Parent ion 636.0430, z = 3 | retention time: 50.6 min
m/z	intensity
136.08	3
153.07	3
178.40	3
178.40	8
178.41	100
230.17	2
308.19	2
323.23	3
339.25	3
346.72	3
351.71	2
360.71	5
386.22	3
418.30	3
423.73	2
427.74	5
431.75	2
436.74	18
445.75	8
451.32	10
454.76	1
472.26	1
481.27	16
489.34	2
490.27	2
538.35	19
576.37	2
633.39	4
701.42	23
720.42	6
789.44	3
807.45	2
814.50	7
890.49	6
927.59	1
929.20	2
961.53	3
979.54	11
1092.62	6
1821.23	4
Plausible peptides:
1. (tmtpro)-IASGSSTALLYSK(tmtpro) | secure
Error: +0.2 ppm; Protein: E3 ubiquitin-protein ligase TRIM33 (TRIM33, Q9UPN9); Residues: 420-432; Protein's organism: Homo sapiens; Precursor neutral mass: 1905.107 Da; Peptide ends: one end was not made by the enzyme
Annotation:
ion	m/z
immonium Y	136.08
b1	418.30
y1	451.32
b2	489.34
y2	538.35
b3	576.37
b4	633.39
y3	701.42
b5	720.42
b6-H2O	789.44
b6	807.45
y4	814.50
b7-H2O	890.49
y5	927.59
b8-H2O	961.53
b8	979.54
b9	1092.62

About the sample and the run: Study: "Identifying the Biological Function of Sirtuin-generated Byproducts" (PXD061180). Taxon: Homo sapiens. Experimental condition: strain: HCT116; material: cell lysate; extract: soluble fraction after 48-58 °C heat gradient; multiplexed treatments: water control, O-acetyl-ADP-ribose, ADP-ribose, nicotinamide, NAD, AMP (1 mM each). The proteins had been digested by trypsin. How were the spectra acquired? On Orbitrap Fusion Lumos, using HCD.